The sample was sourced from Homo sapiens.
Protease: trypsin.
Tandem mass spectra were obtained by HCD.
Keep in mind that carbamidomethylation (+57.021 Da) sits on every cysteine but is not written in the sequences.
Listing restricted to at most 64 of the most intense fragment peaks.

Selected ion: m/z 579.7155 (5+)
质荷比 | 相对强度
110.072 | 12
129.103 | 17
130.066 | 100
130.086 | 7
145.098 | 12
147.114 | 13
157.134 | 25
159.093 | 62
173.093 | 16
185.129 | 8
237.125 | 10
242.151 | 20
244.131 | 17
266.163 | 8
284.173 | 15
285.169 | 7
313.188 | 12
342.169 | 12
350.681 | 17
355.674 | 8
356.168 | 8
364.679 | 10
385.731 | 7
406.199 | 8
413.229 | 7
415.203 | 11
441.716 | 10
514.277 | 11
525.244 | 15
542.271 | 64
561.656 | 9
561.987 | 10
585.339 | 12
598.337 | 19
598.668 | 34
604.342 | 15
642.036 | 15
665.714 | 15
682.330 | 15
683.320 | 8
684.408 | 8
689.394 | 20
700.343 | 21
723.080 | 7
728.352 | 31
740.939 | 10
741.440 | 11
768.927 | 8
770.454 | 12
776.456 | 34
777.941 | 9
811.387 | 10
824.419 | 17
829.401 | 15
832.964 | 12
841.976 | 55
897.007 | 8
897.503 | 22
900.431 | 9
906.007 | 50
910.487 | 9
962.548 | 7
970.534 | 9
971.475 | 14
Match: QRQEWTAAIQMAIRLQAEGKTSLHK (prob. 98%)
Molecular formula: C125H208N40O37S; Matched intensity: 72%; Bond coverage: 16 of 24; Protein: Differentially expressed in FDCP 6 homolog (DEF6, Q9H4E7); Residues: 299-323; Taxon: Homo sapiens; Measured neutral mass: 2893.541 Da; Residues whose order the peaks leave open: Q1-R2, I13-Q16, A17-E18, G19-K20, T21-L23
Peak assignments:
- y1, 147.114
- y2, 284.173
- y5, 585.339
- y7, 770.454
- y7++, 385.731
- y9, 970.534
- y13++, 740.939
- y14++, 776.456
- y15++, 841.976
- y15+++, 561.656
- y16++, 906.007
- y16+++, 604.342
- y17++, 962.548
- y17+++, 642.036
- y18+++, 665.714
- y19+++, 689.394
- y20+++, 723.080
- b2, 285.169
- b3, 413.229
- b4, 542.271
- b5, 728.352
- b5++, 364.679
- b6, 829.401
- b6++, 415.203
- b7, 900.431
- b8, 971.475
- y1-H2O, 129.103
- y1-NH3, 130.086
- y2-H2O, 266.163
- y15-H2O++, 832.964
- y16-H2O++, 897.007
- b4-NH3, 525.244
- b5-H2O++, 355.674
- b5-NH3++, 356.168
- b6-H2O, 811.387
- b6-H2O++, 406.199
- b7-H2O++, 441.716
- a4, 514.277
- TA-CO internal, 145.098
- AI-CO internal, 157.134
- TA internal, 173.093
- AI internal, 185.129
- IQ internal, 242.151
- TAA internal, 244.131
- AIQ internal, 313.188
- imm(H), 110.072
- imm(W), 159.093
- y15+++ M+1, 561.987
- y13++ M+1, 741.440